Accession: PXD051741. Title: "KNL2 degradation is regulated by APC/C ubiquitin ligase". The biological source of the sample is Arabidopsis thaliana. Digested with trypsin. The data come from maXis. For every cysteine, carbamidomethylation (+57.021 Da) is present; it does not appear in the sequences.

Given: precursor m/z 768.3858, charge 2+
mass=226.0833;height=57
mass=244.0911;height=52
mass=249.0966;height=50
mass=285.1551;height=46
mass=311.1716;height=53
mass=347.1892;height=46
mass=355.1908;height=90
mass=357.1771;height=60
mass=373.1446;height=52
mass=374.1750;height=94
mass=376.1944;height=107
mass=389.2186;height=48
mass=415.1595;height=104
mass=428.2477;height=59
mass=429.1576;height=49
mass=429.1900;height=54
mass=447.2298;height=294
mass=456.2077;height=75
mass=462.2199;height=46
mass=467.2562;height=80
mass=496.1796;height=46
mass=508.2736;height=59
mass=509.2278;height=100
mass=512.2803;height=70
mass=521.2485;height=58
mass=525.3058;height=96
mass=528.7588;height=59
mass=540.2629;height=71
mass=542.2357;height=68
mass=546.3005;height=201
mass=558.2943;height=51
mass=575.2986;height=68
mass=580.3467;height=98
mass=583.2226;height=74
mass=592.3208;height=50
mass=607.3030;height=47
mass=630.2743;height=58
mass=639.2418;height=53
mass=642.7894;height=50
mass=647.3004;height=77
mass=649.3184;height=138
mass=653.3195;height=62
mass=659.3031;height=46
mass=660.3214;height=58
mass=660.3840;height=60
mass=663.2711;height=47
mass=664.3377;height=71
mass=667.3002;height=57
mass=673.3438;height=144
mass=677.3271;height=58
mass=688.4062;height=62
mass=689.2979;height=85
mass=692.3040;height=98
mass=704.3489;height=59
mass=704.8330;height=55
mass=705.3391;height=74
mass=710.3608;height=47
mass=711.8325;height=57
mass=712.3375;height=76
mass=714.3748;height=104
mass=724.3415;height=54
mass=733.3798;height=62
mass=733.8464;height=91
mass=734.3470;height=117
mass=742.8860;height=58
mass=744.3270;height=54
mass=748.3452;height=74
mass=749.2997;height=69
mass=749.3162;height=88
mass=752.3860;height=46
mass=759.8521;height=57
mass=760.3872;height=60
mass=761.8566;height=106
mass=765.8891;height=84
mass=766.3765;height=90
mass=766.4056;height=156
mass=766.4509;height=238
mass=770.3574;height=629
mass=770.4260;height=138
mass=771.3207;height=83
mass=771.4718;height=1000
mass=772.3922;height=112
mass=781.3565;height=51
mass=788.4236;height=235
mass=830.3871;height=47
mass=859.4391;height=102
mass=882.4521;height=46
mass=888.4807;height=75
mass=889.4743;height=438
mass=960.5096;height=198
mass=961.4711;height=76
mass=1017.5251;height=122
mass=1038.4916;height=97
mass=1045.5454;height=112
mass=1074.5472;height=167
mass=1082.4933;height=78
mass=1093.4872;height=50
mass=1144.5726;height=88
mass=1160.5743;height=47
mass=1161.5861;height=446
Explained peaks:
ion	m/z
y3+	376.19
y4+	447.23
y5+	546.30
y7+	788.42
y8+	889.47
y9+	960.51
y10+	1074.55
y11+	1161.59
b5+	462.22
b7+	647.30
b8+	748.35
b12+	1160.57
y7-H2O+	770.43
y11-NH3+	1144.57
b3-H2O+	244.09
b4-H2O+	357.18
b7-NH3+	630.27
Rank 1: SSSLSNATEIVASNR (confidence 99%)
Modifications: none
Molecular formula: C61H106N20O26
Monoisotopic mass: 1534.7587 Da
Precursor mass error: -1.1 ppm
Explained intensity: 26%
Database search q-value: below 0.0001
Order taken from the database: S1-L4, E9-I10, S13-R15